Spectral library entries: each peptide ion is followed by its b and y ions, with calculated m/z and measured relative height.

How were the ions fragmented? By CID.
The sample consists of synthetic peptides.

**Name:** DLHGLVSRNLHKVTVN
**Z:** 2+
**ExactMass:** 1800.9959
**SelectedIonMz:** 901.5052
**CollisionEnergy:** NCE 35
#m/z	intensité	attribution
835.478	100	b15++
685.886	43	b12++
735.420	32	b13++
1242.670	27	b11
1105.611	20	b10
785.944	19	b14++
843.992	18	y15++
621.839	12	b11++
787.450	7	y14++
878.484	7	b8
560.340	6	y5
635.351	6	b6
697.399	5	y6
1167.659	5	y10
1370.765	5	b12
536.283	5	b5
992.527	4	b9
718.920	3	y13++
366.177	3	b3
423.199	2	b4
1266.728	2	y11
722.383	2	b7
1436.833	1	y13
810.483	1	y7
432.245	1	y4
1469.833	1	b13
1080.627	1	y9
553.309	1	b10++
924.526	1	y8
1379.812	1	y12
496.767	1	b9++
690.410	1	y12++
584.333	1	y10++
333.177	1	y3
1573.892	1	y14

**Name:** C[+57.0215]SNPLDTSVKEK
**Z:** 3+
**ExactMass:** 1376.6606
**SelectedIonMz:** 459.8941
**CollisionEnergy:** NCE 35
#m/z	intensité	attribution
508.785	100	y9++
565.806	77	y10++
346.203	44	y6++
616.285	38	b11++
609.322	33	y11++
691.398	30	y6
806.425	30	y7
248.070	22	b2
590.351	17	y5
362.113	17	b3
404.250	17	y3
687.277	16	b6
503.319	15	y4
276.155	10	y2
147.113	10	y1
788.324	7	b7
295.679	6	y5++
572.250	5	b5
252.163	2	y4++
919.509	1	y8
875.356	1	b8
1102.520	1	b10
974.425	1	b9
1016.562	1	y9

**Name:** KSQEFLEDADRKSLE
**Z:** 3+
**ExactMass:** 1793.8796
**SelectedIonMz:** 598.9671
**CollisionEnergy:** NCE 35
#m/z	intensité	attribution
833.900	100	y14++
409.722	19	y7++
824.420	15	b14++
790.384	12	y13++
316.690	12	y5++
467.235	11	y8++
726.354	8	y12++
661.833	7	y11++
977.457	6	b8
724.362	5	b12++
733.388	5	b6
531.757	4	y9++
933.464	4	y8
620.304	4	b5
818.437	4	y7
632.373	4	y5
862.430	3	b7
660.315	3	b11++
747.400	3	y6
1062.506	3	y9
767.878	3	b13++
1163.521	3	b10
588.299	2	y10++
261.145	2	y2
473.235	2	b4
476.271	2	y4
582.264	2	b10++
1175.590	1	y10
216.134	1	b2
524.751	1	b9++
374.203	1	y6++
1319.623	1	b11
489.232	1	b8++
1322.659	1	y11
344.193	1	b3
310.656	1	b5++
367.198	1	b6++
431.719	1	b7++
348.177	1	y3
1451.701	1	y12
1048.495	1	b9

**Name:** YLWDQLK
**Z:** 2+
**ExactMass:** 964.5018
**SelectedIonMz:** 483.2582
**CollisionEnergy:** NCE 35
#m/z	intensité	attribution
689.362	100	y5
277.155	26	b2
503.282	7	y4
802.446	4	y6
463.234	3	b3
819.404	2	b6
388.255	1	y3
578.261	1	b4
345.184	1	y5++
260.197	1	y2
706.320	1	b5
401.727	1	y6++
147.113	1	y1

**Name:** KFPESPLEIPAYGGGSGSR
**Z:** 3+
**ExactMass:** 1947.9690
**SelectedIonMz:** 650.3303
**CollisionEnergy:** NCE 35
#m/z	intensité	attribution
454.715	100	y10++
908.422	68	y10
1041.562	55	b9
577.269	50	y7
521.284	46	b9++
686.861	46	b12++
928.477	24	b8
715.372	23	b13++
520.247	19	y6
740.332	19	y8
464.742	17	b8++
605.329	15	b11++
511.257	11	y11++
569.811	11	b10++
743.882	9	b14++
811.369	8	y9
910.944	8	y18++
772.393	7	b15++
463.226	7	y5
370.670	6	y8++
632.320	6	y13++
319.172	4	y3
837.410	4	y17++
406.188	4	y9++
406.204	4	y4
844.420	4	b17++
589.298	4	b5
502.266	3	b4
887.936	3	b18++
1209.651	3	b11
680.846	2	y14++
575.778	2	y12++
799.435	2	b7
1021.506	2	y11
724.362	1	y15++
262.151	1	y2
276.171	1	b2
788.884	1	y16++
1150.549	1	y12
400.221	1	b7++
289.138	1	y7++
343.679	1	b6++
373.223	1	b3
187.115	1	b3++
1360.686	1	y14
232.117	1	y5++
260.627	1	y6++
295.153	1	b5++

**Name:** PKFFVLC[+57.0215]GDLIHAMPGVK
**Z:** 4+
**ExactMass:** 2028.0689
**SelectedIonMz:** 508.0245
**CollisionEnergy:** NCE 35
#m/z	intensité	attribution
649.323	100	y12++
705.865	33	y13++
433.218	31	y12+++
569.308	30	y11++
619.360	9	b5
602.333	8	y6
483.284	7	y9++
370.200	6	y7++
732.444	6	b6
476.588	6	b12+++
366.726	6	b6++
739.392	5	y7
400.255	4	y4
540.797	4	y10++
310.184	4	b5++
892.455	3	b16++
892.475	3	b7
644.679	3	y17+++
446.741	3	b7++
303.203	3	y3
589.307	3	b10++
532.765	3	b9++
531.296	2	y5
755.399	2	y14++
373.223	2	b3
226.155	1	b2
595.306	1	b16+++
520.292	1	b4
475.252	1	b8++
815.418	1	b14++
852.476	1	y8
714.379	1	b12++
576.298	1	b15+++
247.135	1	y7+++
379.874	1	y11+++
246.181	1	y2
552.958	1	y15+++
543.948	1	b14+++
902.468	1	y16++
828.934	1	y15++
749.897	1	b13++
147.113	1	y1
187.115	1	b3++
965.560	1	y9
260.650	1	b4++
301.670	1	y6++
966.515	1	y17++
1137.609	1	y11
322.525	1	y9+++
266.152	1	y5++
1080.587	1	y10
1064.523	1	b9
1177.607	1	b10
941.989	1	b17++
1498.787	1	b13
1290.692	1	b11

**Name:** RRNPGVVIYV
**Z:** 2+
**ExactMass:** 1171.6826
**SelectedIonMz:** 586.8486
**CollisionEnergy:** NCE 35
#m/z	intensité	attribution
528.309	100	b9++
446.777	68	b8++
390.235	67	b7++
281.150	26	y2
746.445	24	y7
427.252	22	b3
340.701	19	b6++
779.464	10	b7
313.210	10	b2
892.548	10	b8
291.167	7	b5++
680.395	5	b6
394.234	4	y3
1016.589	3	y9
524.305	2	b4
493.302	2	y4
860.488	2	y8
508.798	1	y9++
1055.611	1	b9
581.327	1	b5
649.392	1	y6
592.370	1	y5

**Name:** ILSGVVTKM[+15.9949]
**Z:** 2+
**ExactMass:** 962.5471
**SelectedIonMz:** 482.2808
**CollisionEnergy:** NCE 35
#m/z	intensité	attribution
737.386	100	y7
494.264	54	y4
166.053	50	y1
798.508	41	b8
470.297	35	b5
227.175	32	b2
395.196	26	y3
650.354	21	y6
425.739	18	y8++
569.366	12	b6
593.333	11	y5
314.207	10	b3
369.197	9	y7++
399.758	8	b8++
294.148	8	y2
371.229	7	b4
850.470	6	y8
670.413	6	b7
297.170	2	y5++

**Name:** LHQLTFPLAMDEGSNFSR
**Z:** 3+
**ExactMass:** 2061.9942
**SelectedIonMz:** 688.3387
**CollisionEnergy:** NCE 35
#m/z	intensité	attribution
667.316	100	y6
911.385	71	y8
511.295	71	b9++
576.815	56	b10++
901.433	45	b16++
662.304	44	y12++
740.409	42	b6
796.358	41	y7
1021.583	38	b9
1042.426	36	y9
521.717	36	y9++
634.329	32	b11++
610.294	30	y5
827.898	29	b15++
944.949	27	b17++
523.262	27	y4
727.361	26	b13++
770.877	24	b14++
409.219	24	y3
950.546	23	b8
557.235	23	y10++
698.850	19	b12++
262.135	18	y4++
262.151	18	y2
475.777	17	b8++
1113.463	14	y10
593.341	13	b5
735.838	11	y13++
419.235	11	b7++
456.196	9	y8++
1152.623	6	b10
786.362	6	y14++
492.293	5	b4
251.150	4	b2
842.904	4	y15++
1267.650	3	b11
837.462	3	b7
379.209	2	b3
975.462	2	y17++
398.683	2	y7++
370.708	2	b6++
1226.547	1	y11
297.174	1	b5++
1571.716	1	y14
334.162	1	y6++
205.113	1	y3++
1396.693	1	b12
1323.600	1	y12

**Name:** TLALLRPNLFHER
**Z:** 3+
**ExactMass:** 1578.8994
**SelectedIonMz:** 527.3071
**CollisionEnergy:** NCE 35
#m/z	intensité	attribution
683.391	100	y11++
647.873	15	y10++
591.331	14	y9++
215.139	6	b2
286.176	3	b3
534.789	2	y8++
456.738	2	y7++
399.260	1	b4
739.933	1	y12++
441.220	1	y3
512.344	1	b5
496.816	1	b9++
912.469	1	y7
588.289	1	y4
668.445	1	b6
703.401	1	b12++
334.726	1	b6++
570.350	1	b10++
294.648	1	y4++
304.162	1	y2
175.119	1	y1
992.625	1	b9
701.373	1	y5
221.114	1	y3++
440.274	1	b8++
383.253	1	b7++
879.541	1	b8
638.880	1	b11++
351.190	1	y5++
1139.693	1	b10
815.416	1	y6
408.212	1	y6++
765.498	1	b7